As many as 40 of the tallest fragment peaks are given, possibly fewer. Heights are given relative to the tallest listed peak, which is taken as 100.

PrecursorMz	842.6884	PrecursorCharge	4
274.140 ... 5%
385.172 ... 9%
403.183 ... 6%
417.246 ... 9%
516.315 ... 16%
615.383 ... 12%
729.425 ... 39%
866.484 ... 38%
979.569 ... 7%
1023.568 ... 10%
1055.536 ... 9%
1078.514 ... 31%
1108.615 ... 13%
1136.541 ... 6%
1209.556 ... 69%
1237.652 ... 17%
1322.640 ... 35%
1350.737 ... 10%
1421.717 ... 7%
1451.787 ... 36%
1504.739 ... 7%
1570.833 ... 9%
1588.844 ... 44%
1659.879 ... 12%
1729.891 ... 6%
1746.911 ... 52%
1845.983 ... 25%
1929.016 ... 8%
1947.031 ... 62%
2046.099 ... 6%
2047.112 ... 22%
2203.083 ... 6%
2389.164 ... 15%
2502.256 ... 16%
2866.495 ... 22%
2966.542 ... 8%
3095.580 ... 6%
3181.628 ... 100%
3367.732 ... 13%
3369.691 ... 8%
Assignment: SVSEVTGRFDMIVTVSAHTLEELHNVVIER (99%)
PTMs: none
Calculated mass: 3366.7242 Da
Explained intensity: 91%
Cleavages seen: 22 of 29
Protein match: Putative transcriptional regulator, AsnC family (NVIE_029960, A0A060HP53)
Protein positions: 94-123
Protein's organism: Nitrososphaera viennensis
Observed mass: 3366.724 Da
Stretches of unproven order: S1-V2, T6-D10, I28-R30
Ions assigned:
3181.628 → y28
1209.556 → b11
1947.031 → y17
1746.911 → y15
1588.844 → y13
729.425 → y6
866.484 → y7
1451.787 → y12
1322.640 → b12
1078.514 → b10
1845.983 → y16
2866.495 → y25
1237.652 → y10
516.315 → y4
2502.256 → b23
2389.164 → b22
1108.615 → y9
3367.732 → parent
615.383 → y5
1659.879 → y14
1350.737 → y11
1570.833 → y13-18
417.246 → y3
385.172 → b4-18
1929.016 → y17-18
1504.739 → b14-18
979.569 → y8
1421.717 → b13
403.183 → b4
2046.099 → y18
1729.891 → y15-17
274.140 → b3

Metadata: Organism of origin: Nitrososphaera viennensis EN76. Sample details: strain: EN76; material: cells; treatment: copper limitation (TETA chelator); time: 13 days; extract: TRIzol protein extract. Proteolytic enzyme: trypsin. Data were collected on Q Exactive Plus. The software merged each recognised isotope cluster into one peak at charge 1.